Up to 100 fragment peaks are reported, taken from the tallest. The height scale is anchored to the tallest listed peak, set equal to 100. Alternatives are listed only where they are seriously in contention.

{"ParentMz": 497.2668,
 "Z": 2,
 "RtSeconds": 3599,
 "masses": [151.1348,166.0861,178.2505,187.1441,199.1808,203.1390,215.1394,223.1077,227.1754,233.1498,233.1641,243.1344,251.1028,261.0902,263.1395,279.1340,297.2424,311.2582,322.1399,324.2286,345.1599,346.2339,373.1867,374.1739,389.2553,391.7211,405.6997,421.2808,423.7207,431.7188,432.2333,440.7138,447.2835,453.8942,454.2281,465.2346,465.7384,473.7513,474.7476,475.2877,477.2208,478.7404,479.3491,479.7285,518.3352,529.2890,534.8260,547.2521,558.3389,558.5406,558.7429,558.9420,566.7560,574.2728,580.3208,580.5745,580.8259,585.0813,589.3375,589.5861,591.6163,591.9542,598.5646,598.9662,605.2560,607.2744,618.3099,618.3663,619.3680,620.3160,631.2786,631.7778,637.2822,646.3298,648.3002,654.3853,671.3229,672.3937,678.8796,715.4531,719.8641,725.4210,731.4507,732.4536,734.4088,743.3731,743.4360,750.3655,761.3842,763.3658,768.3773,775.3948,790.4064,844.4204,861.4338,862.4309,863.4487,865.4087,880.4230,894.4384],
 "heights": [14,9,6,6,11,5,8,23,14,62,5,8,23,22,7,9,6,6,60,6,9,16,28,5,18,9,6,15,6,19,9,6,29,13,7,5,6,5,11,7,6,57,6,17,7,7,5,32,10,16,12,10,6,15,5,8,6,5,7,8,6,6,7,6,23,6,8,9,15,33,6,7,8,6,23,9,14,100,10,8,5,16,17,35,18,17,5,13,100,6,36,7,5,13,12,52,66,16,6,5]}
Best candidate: SYAPQTITI (secure)
PTMs: none; Monoisotopic mass: 992.5179 Da; Error: +1.2 ppm; Explained intensity: 39%; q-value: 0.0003; Protein's organism: Homo sapiens; Order taken from the database: S1-Y2, P4-Q5
Interpreted peaks: y(2) (233.1498), y(3) (346.2339), y(4) (447.2835), y(6) (672.3937), y(7) (743.4360), b(2) (251.1028), b(3) (322.1399), b(5) (547.2521), b(6) (648.3002), b(7) (761.3842), b(8) (862.4309), y(2)-H2O (215.1394), y(6)-H2O (654.3853), y(7)-H2O (725.4210), b(6)-NH3 (631.2786), b(7)-H2O (743.3731), b(8)-H2O (844.4204), a(2) (223.1077)

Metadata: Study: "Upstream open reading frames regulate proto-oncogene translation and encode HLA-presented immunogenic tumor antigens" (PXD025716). The biological source of the sample is Homo sapiens. Sample details: material: CD34-enriched hematopoietic progenitor cells from mobilized blood; clinical group: benign (no hematological malignancy); extract: HLA class I peptides (W6/32 immunoaffinity); method: nano-LC-MS/MS, Orbitrap Fusion Lumos, CID, positive. Prep note: protease digestion skipped. Fragmentation used: CID.